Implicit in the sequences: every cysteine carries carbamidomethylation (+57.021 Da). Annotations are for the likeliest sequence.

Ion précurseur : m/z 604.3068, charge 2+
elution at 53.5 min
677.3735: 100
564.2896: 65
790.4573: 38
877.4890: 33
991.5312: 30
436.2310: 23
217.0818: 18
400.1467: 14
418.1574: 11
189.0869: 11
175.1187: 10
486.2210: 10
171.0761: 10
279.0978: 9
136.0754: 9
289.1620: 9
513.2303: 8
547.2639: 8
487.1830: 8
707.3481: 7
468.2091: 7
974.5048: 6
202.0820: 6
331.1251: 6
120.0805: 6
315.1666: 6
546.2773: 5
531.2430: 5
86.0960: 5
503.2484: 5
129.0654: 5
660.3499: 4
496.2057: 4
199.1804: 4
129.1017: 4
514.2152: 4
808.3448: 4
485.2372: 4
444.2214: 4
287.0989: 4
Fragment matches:
- 175.1187: y1
- 289.1620: y2
- 436.2310: y3
- 564.2896: y4
- 677.3735: y5
- 790.4573: y6
- 877.4890: y7
- 991.5312: y8
- 217.0818: b2
- 331.1251: b3
- 418.1574: b4
- 531.2430: b5
- 546.2773: y4-H2O
- 547.2639: y4-NH3
- 660.3499: y5-NH3
- 974.5048: y8-NH3
- 400.1467: b4-H2O
- 513.2303: b5-H2O
- 514.2152: b5-NH3
- 189.0869: a2
- 503.2484: a5
- 202.0820: internal NS
- 315.1666: internal NSL
- 86.0960: immonium L/I
- 120.0805: immonium F
Best candidate: TDNSLIQFNR
Probability correct: 99%
Modifications: none
Molecular formula: C51H82N16O18
Calculated monoisotopic mass: 1206.5993 Da
Matched intensity: 83%
Protein's organism: Pisum sativum

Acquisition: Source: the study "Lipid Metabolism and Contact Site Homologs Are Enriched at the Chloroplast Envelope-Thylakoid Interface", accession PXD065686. The sample was obtained from Lathyrus oleraceus. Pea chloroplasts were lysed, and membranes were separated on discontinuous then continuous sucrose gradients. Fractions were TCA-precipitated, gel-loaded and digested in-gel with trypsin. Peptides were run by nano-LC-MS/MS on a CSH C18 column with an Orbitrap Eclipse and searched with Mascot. Sample conditions: material: chloroplast membrane fraction; extract: sucrose gradient membrane fraction, in-gel tryptic digest. The enzyme used for digestion was trypsin. Instrument: Orbitrap Eclipse.